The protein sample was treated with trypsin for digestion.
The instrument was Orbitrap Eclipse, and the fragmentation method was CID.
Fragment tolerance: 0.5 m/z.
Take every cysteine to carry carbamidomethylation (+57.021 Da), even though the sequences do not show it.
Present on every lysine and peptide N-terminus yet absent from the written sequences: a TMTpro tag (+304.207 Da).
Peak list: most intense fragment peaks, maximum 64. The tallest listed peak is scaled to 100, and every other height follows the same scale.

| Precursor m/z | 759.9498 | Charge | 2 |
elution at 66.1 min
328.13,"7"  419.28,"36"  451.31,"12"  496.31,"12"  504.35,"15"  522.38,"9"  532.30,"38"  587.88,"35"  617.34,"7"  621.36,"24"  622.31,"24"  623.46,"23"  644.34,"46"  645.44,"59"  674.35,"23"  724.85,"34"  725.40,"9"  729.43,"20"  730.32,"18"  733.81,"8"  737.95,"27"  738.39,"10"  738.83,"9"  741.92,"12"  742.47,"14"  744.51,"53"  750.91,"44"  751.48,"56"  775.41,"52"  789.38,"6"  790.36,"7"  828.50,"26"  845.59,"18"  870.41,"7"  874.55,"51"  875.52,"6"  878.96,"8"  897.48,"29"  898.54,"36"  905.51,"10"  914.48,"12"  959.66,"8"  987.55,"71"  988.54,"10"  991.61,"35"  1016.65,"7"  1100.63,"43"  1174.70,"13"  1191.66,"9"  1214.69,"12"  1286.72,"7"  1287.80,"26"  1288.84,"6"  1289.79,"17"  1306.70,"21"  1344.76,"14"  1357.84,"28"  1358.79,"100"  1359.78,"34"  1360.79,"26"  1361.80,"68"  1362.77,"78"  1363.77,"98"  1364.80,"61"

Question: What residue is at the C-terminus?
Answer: Arginine (R).

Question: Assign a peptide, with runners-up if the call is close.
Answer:
- NILVTGGGTGIGR (secure, 99%)

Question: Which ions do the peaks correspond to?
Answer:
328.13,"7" [y3-NH3+]  419.28,"36" [b1+]  451.31,"12" [?]  496.31,"12" [?]  504.35,"15" [a2+]  522.38,"9" [?]  532.30,"38" [b2+]  587.88,"35" [?]  617.34,"7" [?]  621.36,"24" [?]  622.31,"24" [?]  623.46,"23" [?]  644.34,"46" [?]  645.44,"59" [b3+]  674.35,"23" [y8+]  724.85,"34" [?]  725.40,"9" [?]  729.43,"20" [?]  730.32,"18" [?]  733.81,"8" [?]  737.95,"27" [?]  738.39,"10" [?]  738.83,"9" [?]  741.92,"12" [?]  742.47,"14" [?]  744.51,"53" [b4+]  750.91,"44" [parent-H2O++]  751.48,"56" [?]  775.41,"52" [y9+]  789.38,"6" [?]  790.36,"7" [?]  828.50,"26" [b5-NH3+]  845.59,"18" [b5+]  870.41,"7" [?]  874.55,"51" [y10+]  875.52,"6" [y10+ 13C]  878.96,"8" [?]  897.48,"29" [?]  898.54,"36" [?]  905.51,"10" [?]  914.48,"12" [?]  959.66,"8" [b7+]  987.55,"71" [y11+]  988.54,"10" [y11+ 13C]  991.61,"35" [?]  1016.65,"7" [b8+]  1100.63,"43" [y12+]  1174.70,"13" [b10+]  1191.66,"9" [?]  1214.69,"12" [?]  1286.72,"7" [?]  1287.80,"26" [b11+]  1288.84,"6" [b11+ 13C]  1289.79,"17" [?]  1306.70,"21" [?]  1344.76,"14" [b12+]  1357.84,"28" [?]  1358.79,"100" [?]  1359.78,"34" [?]  1360.79,"26" [?]  1361.80,"68" [?]  1362.77,"78" [?]  1363.77,"98" [?]  1364.80,"61" [?]

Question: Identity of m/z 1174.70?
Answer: The ion at m/z 1174.70 is b10+, corresponding to the first 10 residues (NILVTGGGTG), charge 1+.